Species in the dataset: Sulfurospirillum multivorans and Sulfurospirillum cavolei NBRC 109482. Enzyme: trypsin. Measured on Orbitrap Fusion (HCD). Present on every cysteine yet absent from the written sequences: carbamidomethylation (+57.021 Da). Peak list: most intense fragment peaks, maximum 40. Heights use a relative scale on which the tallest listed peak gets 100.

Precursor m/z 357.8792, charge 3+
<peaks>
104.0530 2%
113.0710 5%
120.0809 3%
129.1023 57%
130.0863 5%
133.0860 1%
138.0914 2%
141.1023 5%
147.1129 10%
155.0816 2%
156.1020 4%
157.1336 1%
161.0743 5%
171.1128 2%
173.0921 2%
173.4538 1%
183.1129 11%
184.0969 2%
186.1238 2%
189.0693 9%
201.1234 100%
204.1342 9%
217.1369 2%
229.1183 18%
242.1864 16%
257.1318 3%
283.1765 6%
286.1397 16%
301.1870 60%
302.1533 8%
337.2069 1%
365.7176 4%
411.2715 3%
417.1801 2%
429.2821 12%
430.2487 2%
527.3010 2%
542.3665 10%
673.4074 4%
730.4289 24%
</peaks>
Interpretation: IDLGMLKPGK
Confidence in the match: confident, 99%
Lower-ranked matches: nothing close
Chemical formula: C48H86N12O13S
Theoretical neutral mass: 1070.6158 Da
Mass error: -0.0 ppm
Explained intensity: 90%
Bonds covered: 8 of 9
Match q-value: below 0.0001
Species: Sulfurospirillum multivorans
Order not shown by the fragments: I1-D2
Assigned peaks:
104.05	M immonium
129.10	y1-H2O
130.09	y1-NH3
147.11	y1
155.08	internal PG
161.07	internal GM-CO
171.11	internal LG
186.12	y2-H2O
189.07	internal GM
201.12	a2
204.13	y2
229.12	b2
242.19	internal LK
283.18	y3-H2O
286.14	internal DLG
301.19	y3
302.15	internal LGM
337.21	y6 2+
365.72	y7 2+
411.27	y4-H2O
417.18	internal DLGM
429.28	y4
430.25	internal GMLK
542.37	y5
673.41	y6
730.43	y7